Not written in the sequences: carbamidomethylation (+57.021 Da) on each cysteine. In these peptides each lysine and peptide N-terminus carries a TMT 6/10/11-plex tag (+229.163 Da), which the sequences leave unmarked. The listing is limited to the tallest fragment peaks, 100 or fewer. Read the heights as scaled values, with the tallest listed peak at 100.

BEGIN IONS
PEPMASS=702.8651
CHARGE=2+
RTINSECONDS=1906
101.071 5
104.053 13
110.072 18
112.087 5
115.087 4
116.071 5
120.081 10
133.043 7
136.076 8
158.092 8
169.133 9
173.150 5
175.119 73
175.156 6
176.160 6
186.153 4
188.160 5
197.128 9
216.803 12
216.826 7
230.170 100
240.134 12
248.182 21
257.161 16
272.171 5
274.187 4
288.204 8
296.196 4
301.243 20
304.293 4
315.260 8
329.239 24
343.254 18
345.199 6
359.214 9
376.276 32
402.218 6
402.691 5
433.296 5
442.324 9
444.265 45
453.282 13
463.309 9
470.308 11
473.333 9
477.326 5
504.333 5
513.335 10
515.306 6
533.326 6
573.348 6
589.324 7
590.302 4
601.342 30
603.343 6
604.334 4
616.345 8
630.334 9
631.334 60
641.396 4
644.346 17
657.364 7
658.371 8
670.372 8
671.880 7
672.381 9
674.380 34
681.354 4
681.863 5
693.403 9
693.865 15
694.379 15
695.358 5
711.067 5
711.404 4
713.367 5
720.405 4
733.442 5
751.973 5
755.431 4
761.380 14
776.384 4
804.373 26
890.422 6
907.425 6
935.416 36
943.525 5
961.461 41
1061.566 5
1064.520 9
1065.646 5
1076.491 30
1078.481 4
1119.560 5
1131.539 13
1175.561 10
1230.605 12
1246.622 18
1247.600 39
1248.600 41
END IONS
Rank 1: VDAECMPVVR 99%
Modified residues: only the fixed ones
Molecular formula: C56[13C]4H102N15[15N]O18S2
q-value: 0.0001
Protein match: Galectin-3-binding protein (Lgals3bp, O70513)
Residues: 197-206
Residues the ladder does not order: P7-V8
Marked peaks:
104.053 → Imm-M
112.087 → Imm-R-NH3
133.043 → Imm-C(cam)
158.092 → y1-NH3
175.119 → y1
230.170 → whole tag
257.161 → y2-NH3
274.187 → y2
296.196 → internal PVV
301.243 → a1
329.239 → b1
444.265 → b2
453.282 → y4-NH3
470.308 → y4
515.306 → b3
644.346 → b4
761.380 → y6
776.384 → a5
804.373 → b5
890.422 → y7
907.425 → a6
935.416 → b6
961.461 → y8
1076.491 → y9
1131.539 → b8
1230.605 → b9

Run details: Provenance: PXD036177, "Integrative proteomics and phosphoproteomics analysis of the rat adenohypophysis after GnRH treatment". Organism: Rattus norvegicus. Adenohypophysis lysed in 8 M urea, reduced, alkylated, trypsin digested, TMT labelled, high-pH reverse-phase fractionated, IMAC phosphopeptide enrichment; EASY-nLC 1200 nanoLC coupled to Q Exactive HF-X, DDA, MaxQuant. Recorded for this sample: material: adenohypophysis; multiplexed conditions: negative control and GnRH (gonadorelin) treated. The digest was prepared with trypsin. Frag. method: HCD.